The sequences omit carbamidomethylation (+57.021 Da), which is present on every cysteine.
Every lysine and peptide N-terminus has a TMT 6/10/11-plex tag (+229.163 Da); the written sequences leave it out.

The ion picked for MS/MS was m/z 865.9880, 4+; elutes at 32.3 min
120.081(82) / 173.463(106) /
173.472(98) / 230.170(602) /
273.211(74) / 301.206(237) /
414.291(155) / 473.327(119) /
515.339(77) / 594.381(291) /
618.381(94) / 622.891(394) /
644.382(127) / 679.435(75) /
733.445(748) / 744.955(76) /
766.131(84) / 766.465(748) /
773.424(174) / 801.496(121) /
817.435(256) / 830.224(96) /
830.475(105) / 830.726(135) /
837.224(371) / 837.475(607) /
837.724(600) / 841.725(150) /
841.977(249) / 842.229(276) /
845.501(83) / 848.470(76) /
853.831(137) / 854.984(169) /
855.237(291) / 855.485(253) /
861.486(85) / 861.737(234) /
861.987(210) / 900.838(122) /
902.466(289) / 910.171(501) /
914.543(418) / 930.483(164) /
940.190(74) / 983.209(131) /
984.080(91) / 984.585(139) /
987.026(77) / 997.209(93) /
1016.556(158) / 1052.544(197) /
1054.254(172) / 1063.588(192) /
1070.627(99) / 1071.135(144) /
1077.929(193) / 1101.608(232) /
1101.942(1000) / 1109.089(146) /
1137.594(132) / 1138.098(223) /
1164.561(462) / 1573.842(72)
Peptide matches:
1) ALTEEEFDTLVRPELMIGPKPYKP (confidence 99%)
Calculated monoisotopic mass: 3459.9296 Da
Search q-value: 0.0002
Source protein: fumarate hydratase (CTHT_0012530, G0S168)
Species: Chaetomium thermophilum
Observed mass: 3459.923 Da
Stretches of unproven order: F7-D8, T9-R12, P13-E14, P19-K20, P21-Y22, K23-P24
Assigned peaks:
y2 +KP: 473.327
y4 +PY: 733.445
y6^2 +PK: 594.381
y7^2 +G: 622.891
y8^2 +I: 679.435
y9^2 +M: 744.955
y10^2 +L: 801.496
y12^2 +PE: 914.543
y16^3: 766.465
y18^3 +FD: 853.831
y22^3: 1016.556
y23^3 +L: 1054.254
b1 +A: 301.206
b2 +L: 414.291
b3 +T: 515.339
b4 +E: 644.382
b5 +E: 773.424
b6 +E: 902.466
b8 +FD: 1164.561
b12^2: 817.435
b14^2 +PE: 930.483
b15^2 +L: 987.026
b16^2 +M: 1052.544
b17^2 +I: 1109.089
b18^2 +G: 1137.594
b20^3 +PK: 910.171
y3-18: 618.381
y13-17^2: 984.080
a1: 273.211
prec-18^4: 861.486
prec-17^4: 861.737
imm. F: 120.081
cleaved tag: 230.170
prec-17^4 isotope: 861.987
y13-17^2 isotope: 984.585
b18^2 isotope: 1138.098

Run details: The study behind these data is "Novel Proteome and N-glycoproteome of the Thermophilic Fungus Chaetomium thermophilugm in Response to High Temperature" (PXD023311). The sample is from Thermochaetoides thermophila. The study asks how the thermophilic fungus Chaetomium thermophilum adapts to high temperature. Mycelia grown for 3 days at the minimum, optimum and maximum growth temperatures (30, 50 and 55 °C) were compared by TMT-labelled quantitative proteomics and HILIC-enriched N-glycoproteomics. Sample conditions: strain: CGMCC 3.17990; material: mycelium; medium: CCM medium; time: 3 days growth; temperature: 30, 50 and 55 °C mixed in one TMT set; fraction: 9. Proteolysis was carried out with trypsin. MS/MS on Q Exactive Plus, fragmentation by HCD.